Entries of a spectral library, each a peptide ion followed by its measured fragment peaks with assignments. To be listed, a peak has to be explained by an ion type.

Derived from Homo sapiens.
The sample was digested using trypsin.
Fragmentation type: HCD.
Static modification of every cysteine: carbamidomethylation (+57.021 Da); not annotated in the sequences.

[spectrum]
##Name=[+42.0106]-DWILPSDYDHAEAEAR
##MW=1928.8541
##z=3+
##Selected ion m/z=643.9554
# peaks
1263.523 = 11.80% <y(11)>
898.403 = 13.89% <y(8)>
783.374 = 31.57% <y(7)>
737.333 = 27.59% <y(13)^2>
680.791 = 80.86% <y(12)^2>
671.787 = 9.95% <y(12)-H2O^2>
646.314 = 21.02% <y(6)>
632.265 = 14.92% <y(11)^2>
578.209 = 10.03% <internal PSDYD>
575.279 = 12.37% <y(5)>
457.208 = 12.27% <b(3)>
446.236 = 10.39% <y(4)>
344.124 = 100.00% <b(2)>
326.113 = 35.89% <b(2)-H2O>
316.129 = 27.39% <a(2)>
300.118 = 16.38% <internal PSD>
246.156 = 31.57% <y(2)>
185.092 = 10.23% <internal PS>
175.119 = 14.58% <y(1)>
159.091 = 10.86% <imm. W>
136.076 = 50.39% <imm. Y>
110.072 = 39.55% <imm. H>
102.055 = 10.31% <imm. E>
ID confidence: very strong, 99%

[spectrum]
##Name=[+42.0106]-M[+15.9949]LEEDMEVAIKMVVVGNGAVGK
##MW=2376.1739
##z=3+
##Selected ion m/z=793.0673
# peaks
1478.659 = 2.09% <b(12)>
1342.780 = 4.97% <y(14)>
1272.759 = 2.20% <y(13) iso1>
1271.756 = 2.12% <y(13)>
1158.678 = 12.12% <y(12)>
1106.449 = 4.23% <b(9)>
1094.574 = 9.94% <y(21)^2>
1038.031 = 5.43% <y(20)^2>
1035.399 = 3.81% <b(8)>
1030.577 = 12.78% <y(11)>
1029.024 = 1.88% <y(20)-H2O^2>
974.017 = 8.51% <y(19)^2 iso1>
973.506 = 3.85% <y(19)^2>
964.509 = 2.12% <y(19)-H2O^2>
936.340 = 4.49% <b(7)>
908.994 = 1.88% <y(18)^2>
899.538 = 9.44% <y(10)>
800.464 = 23.69% <y(9)>
721.432 = 1.82% <y(15)^2>
701.397 = 23.62% <y(8)>
676.252 = 5.10% <b(5)>
602.328 = 35.01% <y(7)>
585.299 = 2.18% <y(7)-NH3>
545.306 = 5.48% <y(6)>
505.162 = 1.99% <internal EEDM>
487.206 = 4.20% <internal LEED>
458.283 = 2.21% <internal KMVV>
432.181 = 4.95% <b(3)>
431.264 = 4.06% <y(5)>
376.118 = 4.54% <internal EDM>
374.242 = 1.88% <y(4)>
372.179 = 6.65% <internal LEE>
303.203 = 14.62% <y(3)>
303.138 = 13.93% <b(2)>
275.142 = 2.10% <a(2)>
261.092 = 2.07% <internal ME>
243.135 = 19.62% <internal LE>
243.111 = 2.09% <internal NGA>
228.135 = 2.02% <internal GAV>
215.139 = 8.73% <internal LE-CO>
204.135 = 12.92% <y(2)>
190.054 = 100.00% <b(1)>
162.059 = 8.69% <a(1)>
147.113 = 3.86% <y(1)>
129.103 = 17.97% <y(1)-H2O>
ID confidence: very strong, 99%

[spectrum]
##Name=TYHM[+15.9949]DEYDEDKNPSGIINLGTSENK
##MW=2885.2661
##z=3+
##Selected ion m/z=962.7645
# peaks
1329.709 = 86.57% <y(13)>
1315.461 = 17.99% <b(10)>
1311.709 = 14.14% <y(13)-H2O>
1251.453 = 11.46% <b(10)-CH4SO>
1232.649 = 17.98% <y(12)>
1145.621 = 40.36% <y(11)>
1088.605 = 16.28% <y(10)>
1071.379 = 16.80% <b(8)>
1007.381 = 12.17% <b(8)-CH4SO>
975.518 = 87.01% <y(9)>
956.343 = 11.80% <b(7)>
862.434 = 74.51% <y(8)>
845.411 = 19.35% <y(8)-NH3>
793.283 = 13.11% <b(6)>
748.391 = 54.10% <y(7)>
665.362 = 14.00% <y(13)^2>
664.244 = 17.53% <b(5)>
635.303 = 100.00% <y(6)>
618.278 = 10.38% <y(6)-NH3>
617.297 = 11.29% <y(6)-H2O>
600.247 = 12.35% <b(5)-CH4SO>
578.282 = 17.70% <y(5)>
477.234 = 33.89% <y(4)>
402.180 = 70.95% <b(3)>
384.172 = 30.52% <b(3)-H2O>
372.190 = 15.67% <y(3)-H2O>
355.200 = 21.61% <internal PSGI>
301.131 = 11.22% <internal YH>
261.158 = 46.36% <y(2)>
245.078 = 13.95% <internal DE>
244.131 = 26.56% <y(2)-NH3>
243.147 = 13.10% <y(2)-H2O>
242.115 = 13.87% <internal PSG>
237.125 = 24.65% <a(2)>
228.136 = 12.71% <internal IN>
224.104 = 14.61% <internal PSG-H2O>
217.083 = 10.17% <internal SE>
136.077 = 16.03% <imm. Y>
129.103 = 71.34% <y(1)-H2O>
110.072 = 66.16% <imm. H>
ID confidence: very strong, 99%